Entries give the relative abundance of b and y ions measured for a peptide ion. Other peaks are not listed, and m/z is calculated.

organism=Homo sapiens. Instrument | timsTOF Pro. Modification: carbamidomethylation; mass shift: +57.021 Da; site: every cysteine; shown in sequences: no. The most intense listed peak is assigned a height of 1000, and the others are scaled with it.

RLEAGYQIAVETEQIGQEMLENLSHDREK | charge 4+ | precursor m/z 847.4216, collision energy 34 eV
[409.711:847] b7^2+
[466.253:663] b8^2+
[501.772:577] b9^2+
[527.294:356] b5
[564.276:534] y9^2+
[615.828:583] b11^2+
[690.357:417] b6
[730.873:601] b13^2+
[771.374:933] y6
[818.416:528] b7
[843.399:485] y14^2+
[879.955:540] b16^2+
[899.941:399] y15^2+
[963.971:368] y16^2+
[1002.537:245] b9
[1028.492:55] y17^2+
[1079.016:245] y18^2+
[1143.537:1000] y19^2+
[1193.071:393] y20^2+

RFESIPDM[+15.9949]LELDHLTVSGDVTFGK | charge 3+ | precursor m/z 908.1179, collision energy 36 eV
[351.203:1000] y3
[452.250:250] y4
[551.319:426] y5
[617.792:361] b10^2+
[630.833:495] y12^2+
[723.367:213] y7
[810.399:245] y8
[856.919:282] b14^2+
[909.468:259] y9
[956.977:83] b16^2+
[1010.515:208] y10
[1045.509:500] y19^2+

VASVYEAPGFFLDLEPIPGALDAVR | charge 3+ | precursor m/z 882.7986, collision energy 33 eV
[258.145:806] b3
[345.224:729] y3
[399.727:896] y8^2+
[504.795:799] y10^2+
[569.317:764] y11^2+
[644.373:222] y6
[649.319:618] b6
[683.372:639] y13^2+
[701.394:167] y7
[720.356:458] b7
[798.447:562] y8
[964.020:382] y18^2+
[1008.584:1000] y10
[1021.499:576] b10
[1137.626:62] y11
[1145.591:847] y21^2+
[1396.678:576] b13

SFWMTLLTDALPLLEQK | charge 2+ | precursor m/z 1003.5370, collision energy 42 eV
[275.171:774] y2
[404.214:555] y3
[421.187:584] b3
[517.298:649] y4
[552.228:569] b4
[727.435:277] y6
[766.359:489] b6
[840.519:372] y7
[879.443:1000] b7
[980.491:533] b8
[1026.583:314] y9
[1095.518:358] b9
[1127.631:803] y10
[1240.715:387] y11
[1353.799:409] y12
[1585.887:591] y14

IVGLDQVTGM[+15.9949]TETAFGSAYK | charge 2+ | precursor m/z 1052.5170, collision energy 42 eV
[213.160:260] b2
[270.181:449] b3
[383.265:858] b4
[498.292:764] b5
[525.267:968] y5
[626.351:788] b6
[672.335:646] y6
[725.419:79] b7
[743.372:788] y7
[826.467:1000] b8
[844.420:559] y8
[883.488:362] b9
[973.463:646] y9
[1074.510:472] y10
[1260.614:283] b12
[1278.567:142] y12
[1379.615:402] y13
[1432.699:370] b14

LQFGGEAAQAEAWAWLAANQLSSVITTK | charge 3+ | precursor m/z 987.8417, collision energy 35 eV
[349.208:471] y3
[389.218:445] b3
[462.292:1000] y4
[648.393:297] y6
[735.425:432] y7
[848.509:219] y8
[902.437:297] b9
[973.474:419] b10
[995.026:961] y18^2+
[1430.670:536] b14

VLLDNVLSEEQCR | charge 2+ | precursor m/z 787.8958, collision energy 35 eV
[326.244:787] b3
[441.271:457] b4
[463.208:652] y3
[555.314:542] b5
[592.251:396] y4
[654.382:439] b6
[721.293:756] y5
[767.466:524] b7
[808.325:1000] y6
[921.409:140] y7
[1020.478:451] y8
[1112.583:488] b10
[1134.521:372] y9
[1249.548:421] y10

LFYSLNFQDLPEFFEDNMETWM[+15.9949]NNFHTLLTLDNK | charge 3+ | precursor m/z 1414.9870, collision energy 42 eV
[261.156:784] y2
[261.160:976] b2
[624.339:688] b5
[738.382:664] b6
[885.451:656] b7
[1054.589:1000] y9
[1128.536:528] b9
[1241.620:808] b10

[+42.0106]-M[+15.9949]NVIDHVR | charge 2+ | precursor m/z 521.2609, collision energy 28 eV
[304.096:621] b2
[403.165:571] b3
[411.246:702] y3
[526.273:672] y4
[639.357:399] y5
[738.426:1000] y6
[768.334:258] b6
[852.469:621] y7